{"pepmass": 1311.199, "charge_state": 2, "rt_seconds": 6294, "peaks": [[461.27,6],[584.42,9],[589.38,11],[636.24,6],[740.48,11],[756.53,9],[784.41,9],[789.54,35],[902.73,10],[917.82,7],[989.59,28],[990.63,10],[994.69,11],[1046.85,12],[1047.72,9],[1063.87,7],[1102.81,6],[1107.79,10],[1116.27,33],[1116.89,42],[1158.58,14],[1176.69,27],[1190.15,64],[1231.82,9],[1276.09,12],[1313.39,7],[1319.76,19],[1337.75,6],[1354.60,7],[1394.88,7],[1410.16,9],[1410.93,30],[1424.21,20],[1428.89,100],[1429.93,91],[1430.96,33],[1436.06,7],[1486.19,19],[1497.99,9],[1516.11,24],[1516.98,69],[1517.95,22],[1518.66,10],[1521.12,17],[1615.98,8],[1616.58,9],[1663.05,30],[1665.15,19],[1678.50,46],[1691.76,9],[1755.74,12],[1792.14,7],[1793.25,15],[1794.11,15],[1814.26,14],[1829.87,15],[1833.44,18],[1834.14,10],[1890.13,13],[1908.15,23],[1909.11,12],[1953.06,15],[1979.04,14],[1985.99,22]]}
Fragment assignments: [(589.38, "y5"), (789.54, "y7 +TV"), (902.73, "y8 +L"), (989.59, "y9 +S"), (1102.81, "y10 +L"), (1428.89, "y13 +PTQ"), (1516.11, "y14 +S"), (1663.05, "y15 +F"), (1792.14, "y16 +E"), (1497.99, "y14-H2O"), (1890.13, "y17-NH3"), (584.42, "b5-H2O"), (1615.98, "b14-NH3"), (461.27, "a4"), (990.63, "y9 iso1"), (1429.93, "y13 iso1")]
Candidates:
1. LMFPILDEFSPTQLSLTVTELAR 0.90
Intensity explained: 32%; Cleavages seen: 9 of 22; Species: Trypanosoma brucei; Observed mass: 2620.383 Da; Order taken from the database: L1-D7, P11-Q13, T17-V18, T19-R23

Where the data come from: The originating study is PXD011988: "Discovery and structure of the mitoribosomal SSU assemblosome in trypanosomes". Sample from Trypanosoma brucei brucei TREU927. Recorded for this sample: strain: TREU927; material: affinity-purified mitoribosomal small subunit assembly intermediate. Protease used: trypsin. Spectra were acquired on LTQ Orbitrap Elite. Fragment masses are of low resolution, good to about 0.5 m/z.